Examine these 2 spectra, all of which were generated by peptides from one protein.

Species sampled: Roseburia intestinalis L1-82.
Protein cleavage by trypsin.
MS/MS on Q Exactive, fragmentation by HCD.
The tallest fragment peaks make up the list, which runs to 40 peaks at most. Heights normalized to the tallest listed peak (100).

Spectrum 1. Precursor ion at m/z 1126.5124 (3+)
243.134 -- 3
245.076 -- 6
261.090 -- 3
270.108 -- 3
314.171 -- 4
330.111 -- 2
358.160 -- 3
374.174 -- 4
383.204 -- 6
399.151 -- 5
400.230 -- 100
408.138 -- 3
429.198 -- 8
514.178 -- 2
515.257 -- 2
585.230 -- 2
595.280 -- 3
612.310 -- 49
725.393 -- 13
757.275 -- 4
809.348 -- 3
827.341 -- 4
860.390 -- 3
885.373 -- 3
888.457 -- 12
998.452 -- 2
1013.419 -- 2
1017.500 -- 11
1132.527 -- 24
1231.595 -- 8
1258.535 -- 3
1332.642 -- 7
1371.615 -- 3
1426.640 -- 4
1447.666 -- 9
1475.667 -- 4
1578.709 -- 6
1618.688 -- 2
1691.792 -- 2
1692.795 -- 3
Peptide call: ALEDPN[+0.9840]GEWGDKIMELMDTVDEYIPDPQR, 90%
Assigned peaks:
243.134  internal LE
245.076  internal ED
261.090  internal ME
270.108  internal PN[+0.9840]G
314.171  b3+
358.160  internal LED
374.174  internal IME
383.204  y3-NH3+
399.151  internal PN[+0.9840]GE
400.230  y3+
408.138  internal DEY
429.198  b4+
515.257  y4+
585.230  internal PN[+0.9840]GEW
595.280  y5-NH3+
612.310  y5+
725.393  y6+
827.341  b8+
888.457  y7+
1013.419  b9+
1017.500  y8+
1132.527  y9+
1231.595  y10+
1332.642  y11+
1426.640  b13+
1447.666  y12+
1578.709  y13+
1691.792  y14+
1692.795  y14+ 13C

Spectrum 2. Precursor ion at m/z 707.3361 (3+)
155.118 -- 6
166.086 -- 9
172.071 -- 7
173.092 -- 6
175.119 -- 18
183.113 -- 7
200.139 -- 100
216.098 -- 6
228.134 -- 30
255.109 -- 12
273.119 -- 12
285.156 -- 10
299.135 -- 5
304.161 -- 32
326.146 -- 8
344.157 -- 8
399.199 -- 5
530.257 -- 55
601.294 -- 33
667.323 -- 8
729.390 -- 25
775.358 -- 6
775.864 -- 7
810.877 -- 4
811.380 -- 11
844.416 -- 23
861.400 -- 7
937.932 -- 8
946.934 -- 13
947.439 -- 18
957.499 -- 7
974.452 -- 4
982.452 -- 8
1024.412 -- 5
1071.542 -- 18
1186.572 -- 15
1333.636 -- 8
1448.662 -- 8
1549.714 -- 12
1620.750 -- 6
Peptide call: [+57.0215]-VAGNTATDFDNIDKAPEER, 85%
Assigned peaks:
172.071  internal GN
173.092  internal TA
175.119  y1+
200.139  a2+
216.098  internal NT
228.134  b2+
255.109  internal GNT-H2O
273.119  internal GNT
285.156  b3+
304.161  y2+
344.157  internal AGNT
399.199  b4+
530.257  y4+
601.294  y5+
667.323  y11++
729.390  y6+
775.358  y13++
775.864  y13++ 13C
810.877  y14++
844.416  y7+
861.400  y15++
937.932  y17-H2O++
946.934  y17++
947.439  y17++ 13C
957.499  y8+
982.452  y18++
1071.542  y9+
1186.572  y10+
1333.636  y11+
1448.662  y12+
1549.714  y13+
1620.750  y14+

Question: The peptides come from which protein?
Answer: Elongation factor Tu (tuf, C7GG86).

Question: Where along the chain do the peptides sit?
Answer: VAGNTATDFDNIDKAPEER (40-58), ALEDPNGEWGDKIMELMDTVDEYIPDPQR (177-205).

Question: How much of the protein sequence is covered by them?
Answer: They account for 48 of the protein's 395 residues (12%).